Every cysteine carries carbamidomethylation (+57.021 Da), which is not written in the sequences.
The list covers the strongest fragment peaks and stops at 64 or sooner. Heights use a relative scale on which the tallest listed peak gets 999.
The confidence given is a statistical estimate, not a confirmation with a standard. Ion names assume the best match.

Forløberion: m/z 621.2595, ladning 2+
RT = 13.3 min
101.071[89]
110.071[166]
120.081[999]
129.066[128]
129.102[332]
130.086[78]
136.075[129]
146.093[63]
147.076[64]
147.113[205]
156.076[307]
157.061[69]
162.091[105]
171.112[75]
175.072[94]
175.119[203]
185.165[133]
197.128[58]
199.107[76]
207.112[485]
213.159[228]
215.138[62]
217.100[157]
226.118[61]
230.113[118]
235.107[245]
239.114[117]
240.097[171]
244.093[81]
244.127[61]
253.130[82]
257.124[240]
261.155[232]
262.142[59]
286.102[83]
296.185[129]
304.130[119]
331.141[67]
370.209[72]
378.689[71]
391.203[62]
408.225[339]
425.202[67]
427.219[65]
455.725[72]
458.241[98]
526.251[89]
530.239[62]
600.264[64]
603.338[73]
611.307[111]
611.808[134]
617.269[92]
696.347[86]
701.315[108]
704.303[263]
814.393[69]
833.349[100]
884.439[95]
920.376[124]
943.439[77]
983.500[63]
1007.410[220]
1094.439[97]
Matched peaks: 156.076: y1 +H | 257.124: y2 +T | 370.209: y3 +L | 530.239: y4 +C | 617.269: y5 +S | 704.303: y6 +S | 833.349: y7 +E | 920.376: y8 +S | 1007.410: y9 +S | 1094.439: y10 +S | 235.107: b2 +FS | 239.114: y2-H2O | 217.100: b2-H2O | 304.130: b3-H2O | 207.112: a2 | 147.076: internal SS-CO | 157.061: internal SS-H2O | 175.072: internal SS | 197.128: internal LT-H2O | 215.138: internal LT | 110.071: Imm-H | 120.081: Imm-F
Proposed sequence: FSSSESSCLTH
Probability: 99%
Competing matches: none in contention
Formula: C50H76N14O21S; Theoretical neutral mass: 1240.5030 Da; Error: +1.2 ppm; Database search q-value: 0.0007; Neutral mass: 1240.504 Da; Order not shown by the fragments: none

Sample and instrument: This sample is of Arabidopsis thaliana origin. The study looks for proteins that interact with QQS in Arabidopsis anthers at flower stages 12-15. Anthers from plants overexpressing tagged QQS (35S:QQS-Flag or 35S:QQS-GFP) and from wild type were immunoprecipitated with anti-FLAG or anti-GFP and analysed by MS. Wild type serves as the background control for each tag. Experimental condition: material: anthers; time: flower stage 12-15; genotype: QQS overexpression (35S:QQS-Flag); extract: anti-FLAG immunoprecipitation. Proteins were proteolysed with trypsin. Data were collected with HCD fragmentation on LTQ.